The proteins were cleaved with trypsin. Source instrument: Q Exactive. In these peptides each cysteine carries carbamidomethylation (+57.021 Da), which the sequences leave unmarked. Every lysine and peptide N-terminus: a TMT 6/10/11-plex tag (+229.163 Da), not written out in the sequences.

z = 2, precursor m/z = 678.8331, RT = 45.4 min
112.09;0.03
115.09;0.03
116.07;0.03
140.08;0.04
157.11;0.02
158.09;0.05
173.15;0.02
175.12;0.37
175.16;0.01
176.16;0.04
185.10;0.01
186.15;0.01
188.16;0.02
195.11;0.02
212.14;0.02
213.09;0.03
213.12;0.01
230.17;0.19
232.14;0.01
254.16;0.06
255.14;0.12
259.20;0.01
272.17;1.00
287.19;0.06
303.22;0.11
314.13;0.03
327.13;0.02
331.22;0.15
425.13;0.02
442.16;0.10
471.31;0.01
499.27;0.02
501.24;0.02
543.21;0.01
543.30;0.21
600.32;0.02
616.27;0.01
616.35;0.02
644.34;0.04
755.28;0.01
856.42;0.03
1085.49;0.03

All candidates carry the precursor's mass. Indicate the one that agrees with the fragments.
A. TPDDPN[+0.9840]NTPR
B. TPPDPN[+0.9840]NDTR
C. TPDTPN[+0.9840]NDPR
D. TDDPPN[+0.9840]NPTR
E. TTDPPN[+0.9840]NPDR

Option: C; peptide: TPDTPN[+0.9840]NDPR. b and y ion matches: 5 for A, 2 for B, 9 for C, 2 for D and 6 for E.

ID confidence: 99%
Peak identities: imm R-NH3 at 112.09; y1-H2O at 157.11; y1-NH3 at 158.09; y1 at 175.12; int(PD) at 213.09; cleaved tag at 230.17; y2-H2O at 254.16; y2-NH3 at 255.14; y2 at 272.17; a1 at 303.22; int(PDT) at 314.13; int(PN[+0.9840]N) at 327.13; b1 at 331.22; int(PN[+0.9840]ND) at 442.16; y4 at 501.24; b3 at 543.30; y5 at 616.27; a4 at 616.35; b4 at 644.34; b6 at 856.42; b8 at 1085.49